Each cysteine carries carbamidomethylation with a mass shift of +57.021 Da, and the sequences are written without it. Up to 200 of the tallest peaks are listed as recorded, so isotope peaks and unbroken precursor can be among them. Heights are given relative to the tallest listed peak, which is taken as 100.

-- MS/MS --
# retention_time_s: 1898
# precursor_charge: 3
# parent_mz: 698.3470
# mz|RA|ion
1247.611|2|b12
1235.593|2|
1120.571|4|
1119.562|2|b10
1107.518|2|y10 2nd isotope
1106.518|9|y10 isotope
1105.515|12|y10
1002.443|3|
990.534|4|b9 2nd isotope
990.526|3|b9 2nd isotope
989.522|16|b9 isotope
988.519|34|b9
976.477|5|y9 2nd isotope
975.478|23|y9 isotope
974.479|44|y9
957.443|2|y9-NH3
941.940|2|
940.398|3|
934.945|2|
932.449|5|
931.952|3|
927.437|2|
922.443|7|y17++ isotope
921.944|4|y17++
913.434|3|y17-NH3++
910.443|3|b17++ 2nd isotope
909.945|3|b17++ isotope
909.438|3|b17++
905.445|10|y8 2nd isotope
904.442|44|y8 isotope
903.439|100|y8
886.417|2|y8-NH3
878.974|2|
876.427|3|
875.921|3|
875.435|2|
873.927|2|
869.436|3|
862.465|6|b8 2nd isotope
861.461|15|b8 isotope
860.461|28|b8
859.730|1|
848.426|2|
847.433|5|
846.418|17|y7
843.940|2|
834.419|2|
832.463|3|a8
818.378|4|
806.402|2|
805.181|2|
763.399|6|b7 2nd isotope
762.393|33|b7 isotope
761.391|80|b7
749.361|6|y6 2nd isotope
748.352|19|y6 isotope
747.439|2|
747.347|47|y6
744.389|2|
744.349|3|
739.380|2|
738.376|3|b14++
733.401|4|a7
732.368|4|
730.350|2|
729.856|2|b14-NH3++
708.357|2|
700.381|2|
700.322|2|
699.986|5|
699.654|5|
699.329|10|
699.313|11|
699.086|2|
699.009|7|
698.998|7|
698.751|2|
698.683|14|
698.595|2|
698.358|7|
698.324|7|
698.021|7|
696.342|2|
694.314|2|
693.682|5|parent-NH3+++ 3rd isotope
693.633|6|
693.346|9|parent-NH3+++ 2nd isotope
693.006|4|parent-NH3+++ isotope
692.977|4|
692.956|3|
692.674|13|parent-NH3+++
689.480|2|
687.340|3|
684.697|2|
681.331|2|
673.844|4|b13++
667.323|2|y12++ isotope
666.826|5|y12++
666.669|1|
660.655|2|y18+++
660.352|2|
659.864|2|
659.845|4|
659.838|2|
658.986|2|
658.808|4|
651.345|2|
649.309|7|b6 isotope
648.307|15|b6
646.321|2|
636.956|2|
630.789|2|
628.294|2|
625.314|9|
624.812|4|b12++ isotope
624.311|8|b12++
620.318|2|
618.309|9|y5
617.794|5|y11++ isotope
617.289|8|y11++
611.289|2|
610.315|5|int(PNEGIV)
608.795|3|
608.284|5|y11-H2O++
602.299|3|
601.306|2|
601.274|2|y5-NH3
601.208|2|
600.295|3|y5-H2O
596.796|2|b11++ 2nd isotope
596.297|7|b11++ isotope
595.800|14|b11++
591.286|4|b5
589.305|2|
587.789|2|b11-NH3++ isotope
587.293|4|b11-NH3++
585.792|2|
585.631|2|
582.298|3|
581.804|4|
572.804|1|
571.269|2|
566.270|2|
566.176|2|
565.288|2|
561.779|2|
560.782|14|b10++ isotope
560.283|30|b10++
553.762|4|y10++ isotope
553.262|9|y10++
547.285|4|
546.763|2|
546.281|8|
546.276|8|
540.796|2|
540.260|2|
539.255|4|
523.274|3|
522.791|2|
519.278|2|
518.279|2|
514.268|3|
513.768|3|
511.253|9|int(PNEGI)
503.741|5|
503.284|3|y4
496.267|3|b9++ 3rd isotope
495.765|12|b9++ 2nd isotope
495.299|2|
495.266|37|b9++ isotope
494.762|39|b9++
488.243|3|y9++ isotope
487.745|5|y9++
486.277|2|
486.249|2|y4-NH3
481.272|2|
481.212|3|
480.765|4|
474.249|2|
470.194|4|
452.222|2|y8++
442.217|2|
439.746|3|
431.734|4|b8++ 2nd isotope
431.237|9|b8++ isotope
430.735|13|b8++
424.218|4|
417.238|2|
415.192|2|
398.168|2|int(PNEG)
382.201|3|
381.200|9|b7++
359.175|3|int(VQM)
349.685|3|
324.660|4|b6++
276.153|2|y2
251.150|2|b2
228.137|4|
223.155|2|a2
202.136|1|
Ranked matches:
1) LHPNEGIVQMAGVEDNLEK | 99%
Modified residues: none
Chemical formula: C89H145N25O31S
Precursor mass error: -3.2 ppm
Intensity explained: 73%
Bond coverage: 14 of 18
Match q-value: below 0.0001
Measured neutral mass: 2092.019 Da
Residues whose order the peaks leave open: P3-E5, N16-L17, E18-K19

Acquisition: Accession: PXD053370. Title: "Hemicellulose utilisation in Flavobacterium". The sample under study is from Flavobacterium sp. F52. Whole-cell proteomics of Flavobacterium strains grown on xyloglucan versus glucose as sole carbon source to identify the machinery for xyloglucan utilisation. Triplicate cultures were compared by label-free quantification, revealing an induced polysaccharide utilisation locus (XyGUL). For digestion, trypsin was used. Spectra were acquired on Orbitrap Fusion.